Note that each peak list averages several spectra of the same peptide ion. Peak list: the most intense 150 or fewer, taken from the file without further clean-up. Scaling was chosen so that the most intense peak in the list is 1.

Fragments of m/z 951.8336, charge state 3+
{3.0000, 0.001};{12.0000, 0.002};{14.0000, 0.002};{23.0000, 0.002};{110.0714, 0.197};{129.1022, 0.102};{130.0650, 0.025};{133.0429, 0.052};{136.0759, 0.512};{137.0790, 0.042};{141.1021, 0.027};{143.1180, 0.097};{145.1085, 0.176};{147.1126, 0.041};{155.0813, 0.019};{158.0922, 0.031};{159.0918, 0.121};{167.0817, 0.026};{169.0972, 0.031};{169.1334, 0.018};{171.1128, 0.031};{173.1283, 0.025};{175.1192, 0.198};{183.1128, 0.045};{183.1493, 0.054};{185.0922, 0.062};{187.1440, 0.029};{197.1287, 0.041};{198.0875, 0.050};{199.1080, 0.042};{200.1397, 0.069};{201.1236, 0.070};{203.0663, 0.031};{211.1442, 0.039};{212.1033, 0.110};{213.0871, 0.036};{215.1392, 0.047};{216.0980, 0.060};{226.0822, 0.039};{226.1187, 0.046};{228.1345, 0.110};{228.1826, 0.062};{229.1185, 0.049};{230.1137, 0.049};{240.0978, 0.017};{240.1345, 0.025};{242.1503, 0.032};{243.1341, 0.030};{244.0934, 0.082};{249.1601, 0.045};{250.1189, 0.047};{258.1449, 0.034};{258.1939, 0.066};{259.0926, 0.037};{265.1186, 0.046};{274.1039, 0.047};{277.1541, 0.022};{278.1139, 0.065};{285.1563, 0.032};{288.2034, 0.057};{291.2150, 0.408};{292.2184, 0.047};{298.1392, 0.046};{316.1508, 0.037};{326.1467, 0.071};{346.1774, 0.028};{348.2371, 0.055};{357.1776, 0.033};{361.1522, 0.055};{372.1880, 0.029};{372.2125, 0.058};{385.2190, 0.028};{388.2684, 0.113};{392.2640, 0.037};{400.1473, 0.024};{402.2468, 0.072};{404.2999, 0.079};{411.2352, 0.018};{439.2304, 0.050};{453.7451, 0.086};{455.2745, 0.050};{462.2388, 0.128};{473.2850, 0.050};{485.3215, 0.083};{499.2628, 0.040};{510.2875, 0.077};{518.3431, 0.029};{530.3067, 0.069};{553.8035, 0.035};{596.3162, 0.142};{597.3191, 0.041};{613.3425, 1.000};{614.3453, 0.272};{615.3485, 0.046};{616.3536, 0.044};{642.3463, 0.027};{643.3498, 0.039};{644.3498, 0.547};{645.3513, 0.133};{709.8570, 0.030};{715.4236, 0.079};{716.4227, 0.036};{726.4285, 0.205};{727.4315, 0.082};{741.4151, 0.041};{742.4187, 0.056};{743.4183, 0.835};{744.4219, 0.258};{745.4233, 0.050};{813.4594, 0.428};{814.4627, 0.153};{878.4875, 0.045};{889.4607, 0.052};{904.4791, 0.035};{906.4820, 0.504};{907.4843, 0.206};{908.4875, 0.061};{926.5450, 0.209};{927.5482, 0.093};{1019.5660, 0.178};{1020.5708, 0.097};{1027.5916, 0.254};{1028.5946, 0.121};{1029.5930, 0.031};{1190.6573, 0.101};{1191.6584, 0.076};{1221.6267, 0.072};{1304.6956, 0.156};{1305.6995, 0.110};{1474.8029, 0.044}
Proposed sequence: (itraq4)-INTGNVYISDASGLNYTLSLPNNIR
Chance of being right: 99%
Mods: an iTRAQ 4-plex tag on the N-terminus; Molecular formula: C122[13C]3H201N34[15N]O41; Monoisotopic mass: 2852.4790 Da; Matched intensity: 77%; Order taken from the database: N2-T3, S9-D10, A11-S12, G13-L14, P21-N22
Identified fragments:
136.0759 → immonium Y
137.0790 → immonium Y 13C
143.1180 → internal-GL-CO
145.1085 → whole tag
158.0922 → y1-NH3
171.1128 → internal-GL
173.1283 → internal-IS-CO
175.1192 → y1
183.1128 → internal-IS-H2O
183.1493 → internal-LP-CO
187.1440 → internal-TL-CO
197.1287 → internal-TL-H2O
198.0875 → internal-NT-H2O
200.1397 → internal-LN-CO
201.1236 → internal-IS
203.0663 → internal-SD
211.1442 → internal-LP
212.1033 → internal-PN
215.1392 → internal-TL
216.0980 → internal-NT
228.1345 → internal-LN
240.1345 → internal-SGL-H2O
249.1601 → internal-YI-CO
250.1189 → internal-NY-CO
258.1449 → internal-SGL
258.1939 → b1
265.1186 → internal-YT
274.1039 → internal-SDA
277.1541 → internal-YI
278.1139 → internal-NY
285.1563 → internal-GLN
288.2034 → y2
298.1392 → internal-ISD-H2O
316.1508 → internal-ISD
326.1467 → internal-PNN
372.1880 → internal-TGNV
385.2190 → y3-NH3
402.2468 → y3
439.2304 → internal-LPNN
455.2745 → b3-H2O
473.2850 → b3
499.2628 → y4-NH3
530.3067 → b4
596.3162 → y5-NH3
597.3191 → y5-NH3 13C
613.3425 → y5
614.3453 → y5 13C
615.3485 → y5 13C2
616.3536 → a5
644.3498 → b5
645.3513 → b5 13C
715.4236 → a6
716.4227 → a6 13C
726.4285 → y6
727.4315 → y6 13C
743.4183 → b6
744.4219 → b6 13C
745.4233 → b6 13C2
813.4594 → y7
814.4627 → y7 13C
878.4875 → a7
889.4607 → b7-NH3
906.4820 → b7
907.4843 → b7 13C
908.4875 → b7 13C2
926.5450 → y8
927.5482 → y8 13C
1019.5660 → b8
1020.5708 → b8 13C
1027.5916 → y9
1028.5946 → y9 13C
1029.5930 → y9 13C2
1190.6573 → y10
1191.6584 → y10 13C
1221.6267 → b10
1304.6956 → y11
1305.6995 → y11 13C
1474.8029 → y13

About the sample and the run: Sample source (organism): Plasmodium falciparum. Method used for fragmentation: HCD.